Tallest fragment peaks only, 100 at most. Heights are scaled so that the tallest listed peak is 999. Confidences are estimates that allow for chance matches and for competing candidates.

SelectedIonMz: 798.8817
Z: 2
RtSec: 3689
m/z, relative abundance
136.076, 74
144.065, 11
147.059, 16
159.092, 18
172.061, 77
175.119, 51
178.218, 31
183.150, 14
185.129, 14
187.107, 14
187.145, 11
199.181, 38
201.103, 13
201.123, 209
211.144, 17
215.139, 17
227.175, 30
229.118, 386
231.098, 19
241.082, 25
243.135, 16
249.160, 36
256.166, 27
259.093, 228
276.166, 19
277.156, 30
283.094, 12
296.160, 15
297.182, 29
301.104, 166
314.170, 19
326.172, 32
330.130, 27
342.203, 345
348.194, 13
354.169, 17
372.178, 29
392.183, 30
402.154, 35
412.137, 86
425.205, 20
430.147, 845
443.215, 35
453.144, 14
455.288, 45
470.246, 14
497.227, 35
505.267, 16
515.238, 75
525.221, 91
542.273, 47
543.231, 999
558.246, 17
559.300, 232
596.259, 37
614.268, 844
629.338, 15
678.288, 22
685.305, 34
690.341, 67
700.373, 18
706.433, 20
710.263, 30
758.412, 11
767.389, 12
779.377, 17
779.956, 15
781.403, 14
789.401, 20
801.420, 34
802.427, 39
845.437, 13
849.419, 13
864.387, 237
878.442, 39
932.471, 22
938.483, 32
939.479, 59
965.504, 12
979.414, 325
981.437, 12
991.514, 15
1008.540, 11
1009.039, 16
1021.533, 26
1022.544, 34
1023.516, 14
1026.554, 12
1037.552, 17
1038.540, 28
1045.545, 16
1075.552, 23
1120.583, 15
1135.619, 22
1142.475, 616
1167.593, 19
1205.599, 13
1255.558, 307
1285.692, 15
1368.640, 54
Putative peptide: DLLLYDC[Propionamide]MPWTR (confidence 90%)
Mods: propionamide on C7 | Formula: C72H109N17O20S2 | Calculated monoisotopic mass: 1595.7476 Da | Precursor error: +0.8 ppm | Intensity explained: 38% | Backbone bonds with an ion: 9 of 11 | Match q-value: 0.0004 | Taxon: Homo sapiens
Peak annotations:
imm(Y)	136.076
imm(W)	159.092
y1	175.119
a2	201.123
b2	229.118
y2	276.166
b3	342.203
int. LYD	392.183
int. YDC[Propionamide]	453.144
b4	455.288
int. LLYD	505.267
y4-NH3	542.273
y4	559.300
y5	690.341
y6	864.387
y7	979.414
y8	1142.475
y9	1255.558
y10	1368.640

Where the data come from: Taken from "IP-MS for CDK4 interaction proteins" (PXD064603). The sample material stems from Homo sapiens. Conditions of this sample: strain: HEK-293T; material: cells; genotype: Flag empty vector; treatment: anti-Flag immunoprecipitation; time: 48 h after transfection; extract: Flag M2-agarose pull-down, SDS-PAGE. The protein sample was treated with trypsin for digestion. The instrument in this experiment was Orbitrap Fusion Lumos; ions were fragmented by HCD.